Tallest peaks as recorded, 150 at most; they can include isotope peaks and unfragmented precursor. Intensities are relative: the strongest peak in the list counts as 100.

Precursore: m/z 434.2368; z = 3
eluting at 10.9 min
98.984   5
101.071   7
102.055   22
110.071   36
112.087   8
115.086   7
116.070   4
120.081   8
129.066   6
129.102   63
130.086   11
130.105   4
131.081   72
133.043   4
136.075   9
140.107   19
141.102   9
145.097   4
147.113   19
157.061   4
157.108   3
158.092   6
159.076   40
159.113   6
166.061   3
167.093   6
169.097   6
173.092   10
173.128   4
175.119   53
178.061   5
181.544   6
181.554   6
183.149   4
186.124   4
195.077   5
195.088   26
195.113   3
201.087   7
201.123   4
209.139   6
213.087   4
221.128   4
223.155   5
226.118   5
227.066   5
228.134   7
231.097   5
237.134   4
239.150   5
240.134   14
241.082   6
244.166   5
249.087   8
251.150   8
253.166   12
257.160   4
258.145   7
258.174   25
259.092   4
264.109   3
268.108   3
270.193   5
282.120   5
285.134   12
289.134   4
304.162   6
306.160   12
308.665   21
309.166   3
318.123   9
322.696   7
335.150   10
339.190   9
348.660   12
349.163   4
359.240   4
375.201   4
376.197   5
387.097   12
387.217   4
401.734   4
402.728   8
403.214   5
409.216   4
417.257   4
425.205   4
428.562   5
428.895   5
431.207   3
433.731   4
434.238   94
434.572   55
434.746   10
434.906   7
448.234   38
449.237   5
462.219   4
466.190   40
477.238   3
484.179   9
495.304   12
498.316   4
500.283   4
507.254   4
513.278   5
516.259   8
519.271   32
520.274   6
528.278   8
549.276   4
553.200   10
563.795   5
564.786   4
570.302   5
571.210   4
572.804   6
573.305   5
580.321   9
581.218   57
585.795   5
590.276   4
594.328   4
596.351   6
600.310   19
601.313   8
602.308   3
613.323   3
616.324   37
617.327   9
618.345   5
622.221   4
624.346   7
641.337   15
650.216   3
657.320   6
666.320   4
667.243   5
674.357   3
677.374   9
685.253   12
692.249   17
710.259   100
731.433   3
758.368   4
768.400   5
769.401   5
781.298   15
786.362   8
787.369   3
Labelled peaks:
175.119 → y1+
258.174 → y4++
322.696 → y5++
387.217 → y6++
339.190 → y8+++
572.804 → y9++
528.278 → b4+
657.320 → b5+
786.362 → b6+
563.795 → b9++
157.108 → y1-H2O+
158.092 → y1-NH3+
498.316 → y4-NH3+
500.283 → a4+
758.368 → a6+
428.562 → parent-NH3+++
434.238 → parent+++
102.055 → imm(E)
112.087 → imm(R-NH3)
428.895 → parent-NH3+++ isotope
434.572 → parent+++ isotope
434.906 → parent+++ 2nd isotope
573.305 → y9++ isotope
787.369 → b6+ isotope
Likeliest peptide: REELEEIARR
Confidence: 0.90
PTMs: none; Elemental formula: C53H93N19O19; Theoretical neutral mass: 1299.6895 Da; Intensity explained: 21%; Backbone bonds with an ion: 6 of 9; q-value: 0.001; From protein: Voltage-gated potassium channel regulatory subunit KCNF1 (KCNF1, Q9H3M0); Residues whose order the peaks leave open: E3-L4, I7-R9
Probable co-eluting peptide: GHSSDSNPAIC[Carbamidomethyl]R [z=3] - b2+ 195.088, b3+ 282.120, y2+ 335.150, y3+ 448.234, b5+ 484.179, y4+ 519.271, b6+ 571.210, y5+ 616.324, b7+ 685.253

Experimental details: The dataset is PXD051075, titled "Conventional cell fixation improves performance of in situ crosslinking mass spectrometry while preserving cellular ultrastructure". Species listed for the study: Escherichia coli and Homo sapiens. Conditions of this sample: strain: A549; material: cells; treatment: no fixation; dose: 1 mM labeling reagent; time: 30 min labeling; medium: Ham's F-12K with 10% FBS. The peptides result from digestion with trypsin. Instrument: Orbitrap Eclipse (fragmentation by HCD).